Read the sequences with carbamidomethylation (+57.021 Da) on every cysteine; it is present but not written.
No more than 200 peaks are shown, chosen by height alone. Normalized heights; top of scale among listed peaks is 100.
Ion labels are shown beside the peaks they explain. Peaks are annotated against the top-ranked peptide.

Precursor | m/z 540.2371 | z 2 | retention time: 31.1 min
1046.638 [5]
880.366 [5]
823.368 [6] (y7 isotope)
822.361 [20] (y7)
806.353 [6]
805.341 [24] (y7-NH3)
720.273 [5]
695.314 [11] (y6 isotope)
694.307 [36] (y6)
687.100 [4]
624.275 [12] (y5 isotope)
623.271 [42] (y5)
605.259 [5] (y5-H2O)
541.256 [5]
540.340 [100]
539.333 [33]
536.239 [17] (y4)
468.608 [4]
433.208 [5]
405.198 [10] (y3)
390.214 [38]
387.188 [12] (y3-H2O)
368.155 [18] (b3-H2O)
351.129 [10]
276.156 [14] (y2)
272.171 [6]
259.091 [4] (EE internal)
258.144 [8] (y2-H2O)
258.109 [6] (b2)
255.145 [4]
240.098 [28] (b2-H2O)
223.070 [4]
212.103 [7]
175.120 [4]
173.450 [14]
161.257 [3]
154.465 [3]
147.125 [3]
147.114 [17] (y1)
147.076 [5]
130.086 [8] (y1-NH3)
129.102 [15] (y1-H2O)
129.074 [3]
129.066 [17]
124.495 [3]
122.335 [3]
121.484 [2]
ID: EQQASMEEK - 0.99
Mods: none | Mass error: -0.4 ppm | Intensity explained: 51% | Bond coverage: 7 of 8 | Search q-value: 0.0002 | Protein's organism: Homo sapiens | Observed mass: 1078.460 Da

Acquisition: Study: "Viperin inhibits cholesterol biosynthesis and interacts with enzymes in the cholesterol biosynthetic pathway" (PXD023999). Organism(s): Homo sapiens. Recorded for this sample: strain: HEK293T; material: cells; genotype: 3x-FLAG empty vector; treatment: anti-FLAG pull-down; extract: anti-FLAG immunoprecipitation. Proteolysis was carried out with trypsin. Instrument: Orbitrap Fusion (fragmentation by HCD).